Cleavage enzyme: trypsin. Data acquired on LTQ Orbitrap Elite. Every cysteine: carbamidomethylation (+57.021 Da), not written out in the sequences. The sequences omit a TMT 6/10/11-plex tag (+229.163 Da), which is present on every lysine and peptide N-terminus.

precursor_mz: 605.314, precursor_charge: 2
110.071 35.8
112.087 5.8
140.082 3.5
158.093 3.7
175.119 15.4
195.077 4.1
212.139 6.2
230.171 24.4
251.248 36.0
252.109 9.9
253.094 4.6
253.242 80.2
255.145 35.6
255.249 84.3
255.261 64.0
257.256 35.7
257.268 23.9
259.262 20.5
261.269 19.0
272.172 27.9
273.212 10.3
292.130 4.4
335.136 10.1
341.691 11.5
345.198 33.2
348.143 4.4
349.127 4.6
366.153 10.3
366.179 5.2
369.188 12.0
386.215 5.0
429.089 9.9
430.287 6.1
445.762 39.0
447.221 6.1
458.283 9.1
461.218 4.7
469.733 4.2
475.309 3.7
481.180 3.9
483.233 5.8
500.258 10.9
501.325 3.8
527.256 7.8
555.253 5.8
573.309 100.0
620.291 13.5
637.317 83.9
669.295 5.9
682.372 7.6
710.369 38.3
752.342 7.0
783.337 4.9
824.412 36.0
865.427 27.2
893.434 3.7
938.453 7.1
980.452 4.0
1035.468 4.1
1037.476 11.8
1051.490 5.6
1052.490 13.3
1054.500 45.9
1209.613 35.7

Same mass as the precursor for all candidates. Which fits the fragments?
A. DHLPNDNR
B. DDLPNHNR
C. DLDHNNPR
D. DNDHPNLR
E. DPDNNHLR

It is C, DLDHNNPR. b and y ions matched in the spectrum: 3 for A, 5 for B, 14 for C, 3 for D and 3 for E.

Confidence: firm, 99%
Assigned peaks:
110.071 Imm-H
112.087 Imm-R-NH3
158.093 y1-NH3
175.119 y1
230.171 cleaved tag
252.109 internal HN
253.094 internal DH
255.145 y2-NH3
272.172 y2
345.198 b1
366.153 internal HNN
366.179 internal LDH
369.188 y3-NH3
386.215 y3
430.287 a2
458.283 b2
461.218 b6-NH3(2+)
469.733 b6(2+)
481.180 internal DHNN
483.233 y4-NH3
500.258 y4
573.309 b3
620.291 y5-NH3
637.317 y5
682.372 a4
710.369 b4
752.342 y6
824.412 b5
865.427 y7
938.453 b6
1209.613 parent